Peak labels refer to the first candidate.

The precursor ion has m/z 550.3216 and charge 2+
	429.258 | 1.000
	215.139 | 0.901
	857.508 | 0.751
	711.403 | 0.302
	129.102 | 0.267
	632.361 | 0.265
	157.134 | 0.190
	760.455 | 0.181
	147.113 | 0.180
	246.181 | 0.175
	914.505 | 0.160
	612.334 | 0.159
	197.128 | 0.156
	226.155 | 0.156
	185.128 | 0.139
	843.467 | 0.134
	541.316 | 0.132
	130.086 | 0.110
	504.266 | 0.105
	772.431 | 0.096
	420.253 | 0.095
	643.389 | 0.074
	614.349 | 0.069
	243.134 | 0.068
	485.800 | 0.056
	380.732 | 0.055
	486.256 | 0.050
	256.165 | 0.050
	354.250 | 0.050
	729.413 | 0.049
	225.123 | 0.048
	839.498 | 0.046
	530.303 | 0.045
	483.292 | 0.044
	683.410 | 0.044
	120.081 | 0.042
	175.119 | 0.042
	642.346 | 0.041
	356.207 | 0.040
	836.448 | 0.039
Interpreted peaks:
- y1, 147.113
- y2, 246.181
- y4, 504.266
- y5, 632.361
- y6, 760.455
- y6^2+, 380.732
- y7, 857.508
- y7^2+, 429.258
- y8^2+, 485.800
- b2, 243.134
- y1-H2O, 129.102
- y1-NH3, 130.086
- y4-H2O, 486.256
- y5-H2O, 614.349
- y7-H2O, 839.498
- y7-H2O^2+, 420.253
- b2-H2O, 225.123
- b7-H2O, 836.448
- a2, 215.139
- parent-H2O^2+, 541.316
- int PK, 226.155
- int PKK, 354.250
- int PKKE, 483.292
- int PKKEE, 612.334
- int PKKEEV, 711.403
Interpretation: EIPKKEEVK [almost certain, 99%]
PTMs: none
Calculated monoisotopic mass: 1098.6285 Da
Precursor mass error: +0.2 ppm
Bond coverage: 7 of 8
Protein: Neurofilament heavy polypeptide (NEFH, P12036)
Protein's organism: Homo sapiens

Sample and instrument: Sample source (organism): Homo sapiens. Protease used: trypsin. The spectra were recorded with HCD fragmentation.